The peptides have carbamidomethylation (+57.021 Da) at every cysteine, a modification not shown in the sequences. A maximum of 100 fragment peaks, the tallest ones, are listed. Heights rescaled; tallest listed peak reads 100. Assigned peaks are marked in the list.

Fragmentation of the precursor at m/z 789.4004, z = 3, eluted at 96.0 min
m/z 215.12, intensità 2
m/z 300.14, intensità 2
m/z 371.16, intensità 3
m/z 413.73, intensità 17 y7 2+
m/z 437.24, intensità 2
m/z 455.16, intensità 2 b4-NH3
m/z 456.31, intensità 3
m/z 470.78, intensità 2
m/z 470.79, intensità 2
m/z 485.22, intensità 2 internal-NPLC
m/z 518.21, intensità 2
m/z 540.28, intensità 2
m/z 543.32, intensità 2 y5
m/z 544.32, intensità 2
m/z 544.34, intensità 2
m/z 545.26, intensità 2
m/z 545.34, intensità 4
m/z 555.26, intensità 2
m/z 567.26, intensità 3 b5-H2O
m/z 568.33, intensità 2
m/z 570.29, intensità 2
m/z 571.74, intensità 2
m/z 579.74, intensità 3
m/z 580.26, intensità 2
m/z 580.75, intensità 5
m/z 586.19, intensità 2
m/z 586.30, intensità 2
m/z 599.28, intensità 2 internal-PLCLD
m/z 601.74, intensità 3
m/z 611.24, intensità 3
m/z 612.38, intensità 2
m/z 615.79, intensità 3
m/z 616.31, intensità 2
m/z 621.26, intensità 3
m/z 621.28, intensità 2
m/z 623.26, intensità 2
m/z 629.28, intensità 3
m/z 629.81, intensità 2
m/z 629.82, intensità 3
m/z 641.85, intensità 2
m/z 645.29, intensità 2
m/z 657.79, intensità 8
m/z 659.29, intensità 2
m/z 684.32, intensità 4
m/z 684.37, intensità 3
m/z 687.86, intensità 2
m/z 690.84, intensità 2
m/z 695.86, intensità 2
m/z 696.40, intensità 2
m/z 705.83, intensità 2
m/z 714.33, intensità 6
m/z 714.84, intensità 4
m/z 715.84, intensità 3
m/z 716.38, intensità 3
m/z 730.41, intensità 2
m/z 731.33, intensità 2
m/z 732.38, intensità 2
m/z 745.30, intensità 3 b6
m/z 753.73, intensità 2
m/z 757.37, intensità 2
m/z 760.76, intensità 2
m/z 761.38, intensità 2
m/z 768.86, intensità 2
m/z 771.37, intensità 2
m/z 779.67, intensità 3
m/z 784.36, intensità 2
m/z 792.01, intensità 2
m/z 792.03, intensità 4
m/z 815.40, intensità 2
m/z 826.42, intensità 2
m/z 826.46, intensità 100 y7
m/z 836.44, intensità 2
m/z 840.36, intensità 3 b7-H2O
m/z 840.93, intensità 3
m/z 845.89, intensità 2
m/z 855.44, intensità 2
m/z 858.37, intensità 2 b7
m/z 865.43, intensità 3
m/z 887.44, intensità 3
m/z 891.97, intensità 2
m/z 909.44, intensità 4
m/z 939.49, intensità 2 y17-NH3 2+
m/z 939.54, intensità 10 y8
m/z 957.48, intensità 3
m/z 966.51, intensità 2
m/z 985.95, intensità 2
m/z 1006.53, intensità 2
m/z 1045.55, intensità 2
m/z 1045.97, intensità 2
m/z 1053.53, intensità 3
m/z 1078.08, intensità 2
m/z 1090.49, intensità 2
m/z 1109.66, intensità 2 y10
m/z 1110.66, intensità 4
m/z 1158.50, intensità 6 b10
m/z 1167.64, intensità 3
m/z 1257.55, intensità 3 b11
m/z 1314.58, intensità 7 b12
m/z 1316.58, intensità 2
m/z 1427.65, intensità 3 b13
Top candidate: EMNPLCLDQGVGLIPWSPLAR
ID confidence: 0.90
Elemental formula: C105H168N28O30S2 | Theoretical neutral mass: 2365.1923 Da | Precursor mass error: -5.4 ppm | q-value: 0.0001 | Observed mass: 2365.179 Da | Residues the ladder does not order: E1-C6, D8-G10, P15-W16, S17-R21

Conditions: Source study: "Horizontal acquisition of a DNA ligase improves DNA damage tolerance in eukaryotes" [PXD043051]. Source species: Adineta vaga. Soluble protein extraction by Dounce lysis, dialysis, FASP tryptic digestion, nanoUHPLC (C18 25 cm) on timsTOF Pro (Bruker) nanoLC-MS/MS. Sample details: material: whole animal soluble protein extract. Proteins were digested with trypsin. The data come from timsTOF Pro.